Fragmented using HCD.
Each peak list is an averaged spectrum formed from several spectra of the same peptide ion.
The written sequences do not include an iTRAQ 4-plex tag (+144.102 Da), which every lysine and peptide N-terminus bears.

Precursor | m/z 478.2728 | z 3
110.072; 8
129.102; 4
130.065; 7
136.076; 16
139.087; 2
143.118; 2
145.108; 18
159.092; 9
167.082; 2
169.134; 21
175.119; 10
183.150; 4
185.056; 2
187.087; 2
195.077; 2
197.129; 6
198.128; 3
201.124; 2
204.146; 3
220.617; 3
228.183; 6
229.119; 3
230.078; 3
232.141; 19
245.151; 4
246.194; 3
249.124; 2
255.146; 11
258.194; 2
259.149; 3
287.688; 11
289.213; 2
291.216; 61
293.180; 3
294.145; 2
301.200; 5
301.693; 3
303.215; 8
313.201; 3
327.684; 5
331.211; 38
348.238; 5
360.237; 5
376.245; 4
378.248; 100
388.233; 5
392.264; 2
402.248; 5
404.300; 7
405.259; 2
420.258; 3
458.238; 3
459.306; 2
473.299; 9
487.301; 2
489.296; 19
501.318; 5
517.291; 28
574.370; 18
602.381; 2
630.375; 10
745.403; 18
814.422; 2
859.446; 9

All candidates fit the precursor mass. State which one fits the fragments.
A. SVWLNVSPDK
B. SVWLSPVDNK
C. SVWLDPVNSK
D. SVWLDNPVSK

SVWLDNPVSK, option D.

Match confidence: 99%
What each peak is: tag ion 145.108; imm W 159.092; internal-PV-CO 169.134; internal-PV 197.129; internal-LD-CO 201.124; a1+ 204.146; internal-LD 229.119; internal-DN 230.078; b1+ 232.141; y4++ 287.688; y1+ 291.216; a2+ 303.215; b2-H2O+ 313.201; b2+ 331.211; y2-H2O+ 360.237; y2+ 378.248; y3-H2O+ 459.306; a3+ 489.296; b3+ 517.291; y4+ 574.370; a4+ 602.381; b4+ 630.375; b5+ 745.403; b6+ 859.446